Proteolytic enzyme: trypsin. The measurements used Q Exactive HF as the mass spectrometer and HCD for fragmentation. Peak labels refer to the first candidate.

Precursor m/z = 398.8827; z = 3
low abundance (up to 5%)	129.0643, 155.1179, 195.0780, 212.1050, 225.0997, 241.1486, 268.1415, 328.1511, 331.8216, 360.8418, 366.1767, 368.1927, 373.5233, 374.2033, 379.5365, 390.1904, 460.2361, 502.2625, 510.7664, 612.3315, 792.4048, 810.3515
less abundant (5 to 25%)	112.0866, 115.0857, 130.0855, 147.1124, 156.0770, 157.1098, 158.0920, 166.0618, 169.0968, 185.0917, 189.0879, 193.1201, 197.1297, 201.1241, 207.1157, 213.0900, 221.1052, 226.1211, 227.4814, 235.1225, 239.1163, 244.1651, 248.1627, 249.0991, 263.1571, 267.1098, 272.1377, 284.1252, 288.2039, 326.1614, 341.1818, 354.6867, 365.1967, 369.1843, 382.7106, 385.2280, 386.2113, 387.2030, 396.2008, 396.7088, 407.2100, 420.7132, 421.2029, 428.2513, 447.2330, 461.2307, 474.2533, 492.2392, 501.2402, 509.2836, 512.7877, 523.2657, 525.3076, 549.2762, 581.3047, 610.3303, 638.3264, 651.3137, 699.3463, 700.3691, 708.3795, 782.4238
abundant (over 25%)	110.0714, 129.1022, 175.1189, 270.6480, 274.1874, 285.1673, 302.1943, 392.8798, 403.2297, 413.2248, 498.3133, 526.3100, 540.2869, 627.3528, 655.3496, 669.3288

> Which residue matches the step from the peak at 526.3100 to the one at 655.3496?
Between the peaks lies a gap of 129.0396, matching glutamate (E), for which the residue mass is 129.0426.

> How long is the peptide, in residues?
It has 9 residues.

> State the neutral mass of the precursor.
(m/z − 1.00728) × 3 = 1193.626 Da.

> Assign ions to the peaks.
175.1189 is y1 +R, 274.1874 is y2 +V, 403.2297 is y3 +E, 540.2869 is y4 +H, 270.6480 is y4^2, 669.3288 is y5 +E, 782.4238 is y6 +L, 285.1673 is b2 +RQ, 413.2248 is b3 +Q, 207.1157 is b3^2, 526.3100 is b4 +L, 655.3496 is b5 +E, 792.4048 is b6 +H, 396.7088 is b6^2, 461.2307 is b7^2 +E, 510.7664 is b8^2 +V, 157.1098 is y1-18, 158.0920 is y1-17, 523.2657 is y4-17, 651.3137 is y5-18, 326.1614 is y5-18^2, 382.7106 is y6-18^2, 268.1415 is b2-17, 396.2008 is b3-17, 509.2836 is b4-17, 638.3264 is b5-17, 385.2280 is a3, 498.3133 is a4, 627.3528 is a5, 392.8798 is precursor-18^3, 249.0991 is internal EH-18, 267.1098 is internal EH, 366.1767 is internal HEV, 110.0714 is H immonium, 112.0866 is R-17 immonium

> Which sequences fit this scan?
RQQLEHEVR [high]

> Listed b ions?
b2, b3, b4, b5, b6, b7 and b8.